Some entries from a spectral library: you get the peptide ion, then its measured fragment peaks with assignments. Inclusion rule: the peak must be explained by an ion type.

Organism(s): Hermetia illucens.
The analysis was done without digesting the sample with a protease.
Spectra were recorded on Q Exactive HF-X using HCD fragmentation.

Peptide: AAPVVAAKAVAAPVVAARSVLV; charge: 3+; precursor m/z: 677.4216
143.082=83 "b2" | 169.097=118 "internal-AP" | 169.134=886 "internal-PV-CO" | 187.108=63 "internal-SV" | 197.129=761 "internal-PV"
200.139=74 "internal-AK" | 231.171=245 "y2" | 240.135=171 "b3" | 242.150=88 "internal-VAA" | 268.164=98 "internal-APV"
296.197=322 "internal-PVV" | 311.206=77 "a4" | 313.186=88 "internal-AVAA" | 339.202=180 "b4" | 342.213=66 "internal-AAKA"
367.235=185 "internal-APVV" | 370.245=67 "internal-VAAK" | 438.272=288 "b5" | 439.776=169 "b10++" | 505.821=109 "y10++"
509.308=201 "b6" | 580.345=143 "b7" | 644.411=339 "y6" | 697.430=108 "y7-H2O" | 708.440=126 "b8"
715.447=775 "y7" | 752.469=79 "y16-H2O++" | 779.485=181 "b9" | 814.515=999 "y8" | 878.544=389 "b10"
913.591=266 "y9" | 949.590=127 "b11" | 1010.638=842 "y10" | 1020.621=243 "b12" | 1081.660=143 "y11"
1152.702=152 "y12"
Estimated confidence: confident, 99%

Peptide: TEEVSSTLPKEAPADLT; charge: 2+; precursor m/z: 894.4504
169.097=107 "internal-AP" | 201.124=180 "internal-EV-CO" | 203.103=355 "a2" | 213.086=75 "b2-H2O" | 226.156=169 "internal-PK"
229.119=190 "internal-EV" | 231.098=865 "b2" | 233.150=109 "y2" | 259.093=113 "internal-EE" | 284.124=513 "internal-PAD"
298.140=99 "internal-EAP" | 330.165=92 "y3-H2O" | 342.130=72 "b3-H2O" | 360.140=999 "b3" | 397.210=181 "internal-PADL"
426.236=303 "internal-PKEA" | 431.215=84 "a4" | 441.199=70 "b4-H2O" | 459.208=203 "b4" | 516.267=374 "y5"
546.239=78 "b5" | 716.314=95 "b7-H2O" | 829.392=103 "b8-H2O" | 923.478=141 "y9-H2O" | 941.494=578 "y9"
1054.578=106 "y10" | 1155.624=74 "y11" | 1201.593=85 "b11" | 1242.647=106 "y12" | 1272.636=193 "b12"
1555.740=100 "b15"
Estimated confidence: confident, 99%